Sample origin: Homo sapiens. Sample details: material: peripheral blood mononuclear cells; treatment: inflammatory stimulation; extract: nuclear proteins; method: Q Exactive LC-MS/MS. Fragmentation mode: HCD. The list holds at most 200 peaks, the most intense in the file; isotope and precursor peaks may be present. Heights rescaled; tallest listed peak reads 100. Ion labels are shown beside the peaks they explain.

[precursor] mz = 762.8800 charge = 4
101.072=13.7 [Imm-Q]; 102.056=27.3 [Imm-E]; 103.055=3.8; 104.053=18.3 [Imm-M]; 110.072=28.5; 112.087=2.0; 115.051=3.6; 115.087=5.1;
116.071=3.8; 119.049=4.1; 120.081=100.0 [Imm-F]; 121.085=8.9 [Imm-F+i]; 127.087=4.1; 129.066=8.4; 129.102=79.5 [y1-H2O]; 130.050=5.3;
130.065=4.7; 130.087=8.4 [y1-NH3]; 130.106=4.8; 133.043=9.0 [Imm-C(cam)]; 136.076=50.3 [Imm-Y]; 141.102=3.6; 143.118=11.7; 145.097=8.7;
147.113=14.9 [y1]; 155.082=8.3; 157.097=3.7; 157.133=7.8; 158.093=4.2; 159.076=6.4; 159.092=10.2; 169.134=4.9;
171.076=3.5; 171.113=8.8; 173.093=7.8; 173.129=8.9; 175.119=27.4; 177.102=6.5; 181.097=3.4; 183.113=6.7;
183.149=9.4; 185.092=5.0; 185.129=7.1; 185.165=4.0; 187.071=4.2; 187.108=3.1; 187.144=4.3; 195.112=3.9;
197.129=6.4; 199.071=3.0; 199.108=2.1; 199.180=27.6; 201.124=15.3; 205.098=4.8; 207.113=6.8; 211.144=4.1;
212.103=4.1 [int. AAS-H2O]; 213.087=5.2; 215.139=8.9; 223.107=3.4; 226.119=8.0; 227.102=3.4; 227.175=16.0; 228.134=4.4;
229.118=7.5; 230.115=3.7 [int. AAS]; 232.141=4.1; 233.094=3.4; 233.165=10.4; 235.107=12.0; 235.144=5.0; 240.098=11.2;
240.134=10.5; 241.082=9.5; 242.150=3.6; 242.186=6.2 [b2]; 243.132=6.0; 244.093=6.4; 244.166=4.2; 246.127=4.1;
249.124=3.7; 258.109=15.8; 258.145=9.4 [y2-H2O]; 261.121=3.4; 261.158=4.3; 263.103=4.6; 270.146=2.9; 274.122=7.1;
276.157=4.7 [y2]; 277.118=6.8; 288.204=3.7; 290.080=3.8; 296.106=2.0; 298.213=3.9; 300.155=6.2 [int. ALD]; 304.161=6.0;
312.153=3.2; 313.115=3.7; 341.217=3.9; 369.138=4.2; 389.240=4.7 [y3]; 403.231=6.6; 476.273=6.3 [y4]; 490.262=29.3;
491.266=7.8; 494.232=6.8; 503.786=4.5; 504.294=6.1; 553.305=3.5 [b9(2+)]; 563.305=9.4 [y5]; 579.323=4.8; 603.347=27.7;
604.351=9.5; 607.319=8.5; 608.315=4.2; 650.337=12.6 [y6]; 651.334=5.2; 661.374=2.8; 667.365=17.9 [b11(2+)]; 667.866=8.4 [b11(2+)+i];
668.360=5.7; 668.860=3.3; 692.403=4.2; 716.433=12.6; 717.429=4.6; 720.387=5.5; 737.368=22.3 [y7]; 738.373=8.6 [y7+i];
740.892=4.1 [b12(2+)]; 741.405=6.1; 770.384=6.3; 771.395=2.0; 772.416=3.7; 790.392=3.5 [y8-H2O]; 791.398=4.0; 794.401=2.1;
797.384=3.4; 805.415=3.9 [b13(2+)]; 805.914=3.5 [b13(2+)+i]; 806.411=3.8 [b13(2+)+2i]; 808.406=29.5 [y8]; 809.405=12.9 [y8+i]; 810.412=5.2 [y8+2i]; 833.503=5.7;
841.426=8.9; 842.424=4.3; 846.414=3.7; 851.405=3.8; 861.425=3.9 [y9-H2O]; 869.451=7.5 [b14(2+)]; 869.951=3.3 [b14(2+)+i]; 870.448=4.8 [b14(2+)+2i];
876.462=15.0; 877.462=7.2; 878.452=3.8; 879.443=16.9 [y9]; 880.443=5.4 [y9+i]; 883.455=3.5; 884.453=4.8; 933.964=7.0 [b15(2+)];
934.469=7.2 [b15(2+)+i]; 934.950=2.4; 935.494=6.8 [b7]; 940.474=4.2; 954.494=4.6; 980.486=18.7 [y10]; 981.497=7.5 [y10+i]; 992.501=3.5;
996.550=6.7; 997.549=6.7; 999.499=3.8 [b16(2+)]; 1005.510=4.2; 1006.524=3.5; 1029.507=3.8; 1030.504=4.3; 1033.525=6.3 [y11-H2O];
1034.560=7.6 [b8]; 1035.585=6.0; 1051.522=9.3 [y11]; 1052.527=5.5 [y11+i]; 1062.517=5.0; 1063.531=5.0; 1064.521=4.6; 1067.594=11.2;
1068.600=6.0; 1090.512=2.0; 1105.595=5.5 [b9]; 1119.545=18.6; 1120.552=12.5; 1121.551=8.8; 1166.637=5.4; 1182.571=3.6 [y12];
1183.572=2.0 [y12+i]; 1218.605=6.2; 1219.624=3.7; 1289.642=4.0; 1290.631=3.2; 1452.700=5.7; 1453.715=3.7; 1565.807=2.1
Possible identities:
1) IKEKLC(cam)YVALDFEQEMATAASSSSLEK (99%)
Mods: carbamidomethylation on C6; Error: +2.5 ppm; Intensity explained: 40%; Bonds covered: 20 of 26; Order not fixed by the main ion series: I1-K2, E3-Y7, L10-D11